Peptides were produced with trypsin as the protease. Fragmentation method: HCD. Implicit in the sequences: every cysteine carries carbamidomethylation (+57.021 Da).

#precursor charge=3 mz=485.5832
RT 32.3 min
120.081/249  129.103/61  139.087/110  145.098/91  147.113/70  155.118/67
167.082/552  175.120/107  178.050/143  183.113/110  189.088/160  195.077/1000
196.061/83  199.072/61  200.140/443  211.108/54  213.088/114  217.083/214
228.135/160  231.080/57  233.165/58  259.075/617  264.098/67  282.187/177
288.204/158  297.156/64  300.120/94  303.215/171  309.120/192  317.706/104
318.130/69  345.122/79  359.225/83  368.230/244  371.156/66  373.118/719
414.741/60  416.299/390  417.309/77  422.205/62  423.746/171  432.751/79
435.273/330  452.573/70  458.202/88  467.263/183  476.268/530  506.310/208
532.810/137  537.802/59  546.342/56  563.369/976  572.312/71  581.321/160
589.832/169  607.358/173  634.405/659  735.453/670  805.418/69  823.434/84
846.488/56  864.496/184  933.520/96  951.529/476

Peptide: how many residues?
The peptide is 12 residues long.

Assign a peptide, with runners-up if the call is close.
- EM[Oxidation]NLSETAFIRK - 99%

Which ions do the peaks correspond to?
120.081: Imm-F
129.103: y1-H2O
147.113: y1
189.088: int. SE-CO
199.072: int. SE-H2O
200.140: y3-NH3^2
213.088: b2-CH4SO
217.083: int. SE
228.135: int. NL
259.075: b2-H2O
282.187: y4^2
300.120: int. SET-H2O
303.215: y2
317.706: y5^2
318.130: int. SET
359.225: y6-H2O^2
368.230: y6^2
373.118: b3-H2O
416.299: y3
423.746: y7-H2O^2
432.751: y7^2
467.263: y8-H2O^2
476.268: y8^2
532.810: y9^2
546.342: y4-NH3
563.369: y4
581.321: y10-NH3^2
589.832: y10^2
634.405: y5
735.453: y6
846.488: y7-H2O
864.496: y7
933.520: y8-H2O
951.529: y8